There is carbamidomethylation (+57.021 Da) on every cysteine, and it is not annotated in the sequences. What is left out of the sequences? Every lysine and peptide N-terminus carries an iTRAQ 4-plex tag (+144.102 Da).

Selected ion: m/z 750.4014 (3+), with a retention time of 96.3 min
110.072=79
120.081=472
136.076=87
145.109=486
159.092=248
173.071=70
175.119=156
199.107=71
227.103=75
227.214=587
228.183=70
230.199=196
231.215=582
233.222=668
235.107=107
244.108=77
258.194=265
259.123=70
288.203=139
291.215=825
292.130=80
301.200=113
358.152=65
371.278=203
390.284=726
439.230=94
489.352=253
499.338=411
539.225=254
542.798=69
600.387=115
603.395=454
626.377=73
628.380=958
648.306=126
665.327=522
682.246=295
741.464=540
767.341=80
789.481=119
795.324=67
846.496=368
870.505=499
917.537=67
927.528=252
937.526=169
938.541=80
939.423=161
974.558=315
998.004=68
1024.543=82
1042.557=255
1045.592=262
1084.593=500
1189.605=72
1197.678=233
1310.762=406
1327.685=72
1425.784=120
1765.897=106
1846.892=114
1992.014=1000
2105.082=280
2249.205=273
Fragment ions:
120.081: imm F
136.076: imm Y
145.109: intact tag
159.092: imm W
175.119: y1
230.199: a1
258.194: b1
439.230: y3
542.798: y7²⁺
648.306: y5-NH3
665.327: y5
682.246: int(PEN[Ammonia-loss]GWD)
937.526: y6
1084.593: y7
1197.678: y8
1310.762: y9
1425.784: y10
1765.897: y13
1992.014: y15
First choice: LPEN[Ammonia-loss]GWDLLFKPEYTR
Match probability: 0.70
Other possibilities: none of these - 0.30

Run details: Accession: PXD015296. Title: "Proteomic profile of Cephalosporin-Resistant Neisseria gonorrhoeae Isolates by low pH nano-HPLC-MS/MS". The sample was obtained from Neisseria gonorrhoeae. Cleaved with trypsin. MS instrument: Q Exactive.